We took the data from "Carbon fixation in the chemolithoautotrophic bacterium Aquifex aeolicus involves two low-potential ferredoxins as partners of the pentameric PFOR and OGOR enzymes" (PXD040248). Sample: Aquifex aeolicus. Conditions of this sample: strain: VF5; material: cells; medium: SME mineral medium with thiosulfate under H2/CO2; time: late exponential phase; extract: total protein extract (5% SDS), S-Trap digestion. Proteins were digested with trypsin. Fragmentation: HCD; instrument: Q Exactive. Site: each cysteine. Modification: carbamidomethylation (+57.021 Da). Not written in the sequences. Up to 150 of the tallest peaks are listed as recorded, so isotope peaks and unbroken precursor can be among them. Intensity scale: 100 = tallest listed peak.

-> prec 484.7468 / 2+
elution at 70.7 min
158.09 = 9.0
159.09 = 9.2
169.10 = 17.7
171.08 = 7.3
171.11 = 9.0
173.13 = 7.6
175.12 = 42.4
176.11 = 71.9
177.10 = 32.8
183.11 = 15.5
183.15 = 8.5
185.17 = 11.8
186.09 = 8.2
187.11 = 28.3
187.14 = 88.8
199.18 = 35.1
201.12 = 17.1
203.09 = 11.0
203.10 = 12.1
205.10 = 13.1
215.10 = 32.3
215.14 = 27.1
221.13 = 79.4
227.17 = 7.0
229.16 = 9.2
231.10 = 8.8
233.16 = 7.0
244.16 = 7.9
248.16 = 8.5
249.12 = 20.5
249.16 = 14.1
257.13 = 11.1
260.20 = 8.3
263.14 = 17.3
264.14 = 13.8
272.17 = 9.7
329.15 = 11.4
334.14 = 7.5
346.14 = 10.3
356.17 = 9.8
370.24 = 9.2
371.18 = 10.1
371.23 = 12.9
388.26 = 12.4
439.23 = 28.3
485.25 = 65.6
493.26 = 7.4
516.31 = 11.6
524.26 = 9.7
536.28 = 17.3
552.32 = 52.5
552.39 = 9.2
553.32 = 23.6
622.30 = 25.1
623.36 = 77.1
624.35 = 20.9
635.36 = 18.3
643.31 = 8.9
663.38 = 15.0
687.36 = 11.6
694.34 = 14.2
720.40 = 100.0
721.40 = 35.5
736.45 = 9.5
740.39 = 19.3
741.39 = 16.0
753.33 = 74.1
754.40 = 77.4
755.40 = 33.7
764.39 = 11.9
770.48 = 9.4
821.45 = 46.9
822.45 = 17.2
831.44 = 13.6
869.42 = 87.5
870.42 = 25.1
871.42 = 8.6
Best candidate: VDMALTYR
Confidence in the match: near certain, 99%
Runners-up: none
Modifications: none
Chemical formula: C42H69N11O13S
Matched intensity: 31%
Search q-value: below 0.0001
Taxon: Aquifex aeolicus
Ion assignments:
m/z 869.42: y7
m/z 754.40: y6
m/z 623.36: y5
m/z 552.32: y4
m/z 175.12: y1
m/z 755.40: y6 iso1
m/z 215.10: b2
m/z 187.11: a2
m/z 439.23: y3
m/z 870.42: y7 iso1
m/z 553.32: y4 iso1
m/z 624.35: y5 iso1
m/z 346.14: b3
m/z 158.09: y1-NH3
m/z 871.42: y7 iso2
Another precursor seems to contribute: FTGFQQLK (2+, m/z 484.76): b2 249.12, y2 260.20, y3 388.26, y4 516.31, y5 663.38, y6 720.40, y7 821.45